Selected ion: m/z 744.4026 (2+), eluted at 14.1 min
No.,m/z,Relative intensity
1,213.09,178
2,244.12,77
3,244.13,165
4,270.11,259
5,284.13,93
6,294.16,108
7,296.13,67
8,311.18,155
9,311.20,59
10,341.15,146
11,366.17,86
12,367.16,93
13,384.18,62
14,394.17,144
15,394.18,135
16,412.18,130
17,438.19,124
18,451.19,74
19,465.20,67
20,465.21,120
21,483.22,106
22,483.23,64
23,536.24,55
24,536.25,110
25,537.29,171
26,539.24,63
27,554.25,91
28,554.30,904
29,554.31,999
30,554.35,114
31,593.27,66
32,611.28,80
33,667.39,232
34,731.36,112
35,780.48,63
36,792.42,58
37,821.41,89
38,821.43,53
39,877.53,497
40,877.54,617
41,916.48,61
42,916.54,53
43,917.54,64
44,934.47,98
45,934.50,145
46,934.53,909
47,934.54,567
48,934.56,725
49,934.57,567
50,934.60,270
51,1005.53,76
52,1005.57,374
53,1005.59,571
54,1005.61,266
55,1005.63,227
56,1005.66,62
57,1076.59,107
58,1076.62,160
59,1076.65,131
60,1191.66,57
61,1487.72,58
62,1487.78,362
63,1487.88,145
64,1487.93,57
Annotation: 244.13 (y2 +PQ); 554.30 (y5 +PGR); 667.39 (y6 +L); 780.48 (y7 +L); 877.53 (y8 +P); 934.54 (y9 +G); 1005.59 (y10 +A); 1076.62 (y11 +A); 1191.66 (y12 +D); 412.18 (b5); 483.22 (b6 +A); 554.25 (b7 +A); 611.28 (b8 +G); 821.41 (b10 +PL); 934.50 (b11 +L); 917.54 (y9-NH3); 394.17 (b5-H2O); 465.21 (b6-H2O); 536.25 (b7-H2O); 593.27 (b8-H2O); 916.48 (b11-H2O); 384.18 (a5); 270.11 (GPD internal); 284.13 (PDA internal); 311.18 (PGR internal); 341.15 (AGPD internal)
What it could be:
1) AAGPDAAGPLLPGRPQ (confidence 0.99)
PTMs: none; Theoretical neutral mass: 1486.7892 Da; Bonds covered: 9 of 15; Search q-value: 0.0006; Protein's organism: Homo sapiens; Neutral mass: 1486.791 Da; Stretches of unproven order: A1-P4, P12-R14, P15-Q16

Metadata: Organism of origin: Homo sapiens. Recorded for this sample: run type: fraction series; strain: IHW09090; material: HLA-homozygous B lymphoblastoid cells; medium: RPMI with 15% fetal bovine serum and sodium pyruvate; extract: HLA-DQ-bound peptides (SPVL3 antibody affinity eluate); fraction: RP-HPLC fraction 19. Undigested sample; no protease applied. Analysis was carried out on TripleTOF 5600.